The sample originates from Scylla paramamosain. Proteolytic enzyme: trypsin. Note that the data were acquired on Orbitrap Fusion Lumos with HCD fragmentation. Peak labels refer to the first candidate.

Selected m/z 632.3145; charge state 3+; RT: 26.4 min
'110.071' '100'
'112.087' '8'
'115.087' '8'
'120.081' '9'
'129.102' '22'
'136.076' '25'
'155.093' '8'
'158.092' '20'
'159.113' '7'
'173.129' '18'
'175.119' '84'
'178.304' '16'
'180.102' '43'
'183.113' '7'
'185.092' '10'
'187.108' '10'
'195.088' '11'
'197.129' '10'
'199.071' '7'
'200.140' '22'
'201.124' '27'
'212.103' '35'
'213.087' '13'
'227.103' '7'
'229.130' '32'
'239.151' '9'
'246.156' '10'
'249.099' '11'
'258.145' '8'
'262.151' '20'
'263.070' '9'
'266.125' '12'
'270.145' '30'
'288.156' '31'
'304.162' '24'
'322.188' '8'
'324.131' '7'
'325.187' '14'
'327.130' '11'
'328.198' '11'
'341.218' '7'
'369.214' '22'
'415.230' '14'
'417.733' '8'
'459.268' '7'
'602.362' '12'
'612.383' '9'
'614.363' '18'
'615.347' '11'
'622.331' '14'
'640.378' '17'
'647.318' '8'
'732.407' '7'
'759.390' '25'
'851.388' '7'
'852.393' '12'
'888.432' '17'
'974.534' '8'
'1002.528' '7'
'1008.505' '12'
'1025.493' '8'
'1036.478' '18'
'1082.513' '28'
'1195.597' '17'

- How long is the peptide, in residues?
  It has 16 residues.

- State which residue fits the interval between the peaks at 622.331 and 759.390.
  The spacing of 137.059 matches histidine (H), whose residue mass is 137.059.

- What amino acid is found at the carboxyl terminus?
  Residue: arginine (R).

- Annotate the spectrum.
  [(175.119, "y1 +R"), (246.156, "y2 +A"), (459.268, "y4 +NV"), (622.331, "y5 +Y"), (759.390, "y6 +H"), (888.432, "y7 +E"), (1025.493, "y8 +H"), (1082.513, "y9 +G"), (1195.597, "y10 +I"), (158.092, "y1-17"), (229.130, "y2-17"), (328.198, "y3-17"), (197.129, "b2-64"), (852.393, "b15-17^2+"), (324.131, "int GHE"), (325.187, "int PNI"), (327.130, "int DPN"), (341.218, "int NII"), (110.071, "imm. H"), (112.087, "imm. R-17"), (136.076, "imm. Y")]

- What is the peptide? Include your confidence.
  IM(ox)DPNIIGHEHYNVAR
Assignment confidence: 99%
Alternative assignments: -